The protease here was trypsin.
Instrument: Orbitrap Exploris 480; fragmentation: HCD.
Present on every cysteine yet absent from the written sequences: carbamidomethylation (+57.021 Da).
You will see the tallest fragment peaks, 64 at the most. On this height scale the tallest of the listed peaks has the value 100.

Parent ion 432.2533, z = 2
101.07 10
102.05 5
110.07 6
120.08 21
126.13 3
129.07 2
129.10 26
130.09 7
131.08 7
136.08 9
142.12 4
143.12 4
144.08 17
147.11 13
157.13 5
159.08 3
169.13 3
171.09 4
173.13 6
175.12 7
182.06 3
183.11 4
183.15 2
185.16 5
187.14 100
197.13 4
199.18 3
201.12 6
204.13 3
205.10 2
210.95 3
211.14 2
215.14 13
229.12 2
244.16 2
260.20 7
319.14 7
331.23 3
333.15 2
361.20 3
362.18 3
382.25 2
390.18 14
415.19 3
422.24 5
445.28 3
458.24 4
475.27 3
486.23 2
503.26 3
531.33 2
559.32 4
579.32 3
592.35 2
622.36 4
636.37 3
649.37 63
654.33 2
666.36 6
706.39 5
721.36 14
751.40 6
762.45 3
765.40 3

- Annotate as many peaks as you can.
  147.11 (y(1)), 260.20 (y(2)), 331.23 (y(3)), 445.28 (y(4)), 592.35 (y(5)), 649.37 (y(6)), 762.45 (y(7)), 215.14 (b(2)), 129.10 (y(1)-H2O), 130.09 (y(1)-NH3), 197.13 (b(2)-H2O), 187.14 (a(2)), 244.16 (a(3)), 205.10 (GF internal), 319.14 (GFN internal), 390.18 (GFNA internal), 120.08 (imm. F)

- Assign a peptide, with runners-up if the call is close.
  - TIGFNALK (99%)

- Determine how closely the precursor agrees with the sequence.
  Calculated m/z 432.2529 implies an error of +0.9 ppm.

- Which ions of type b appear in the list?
  b2.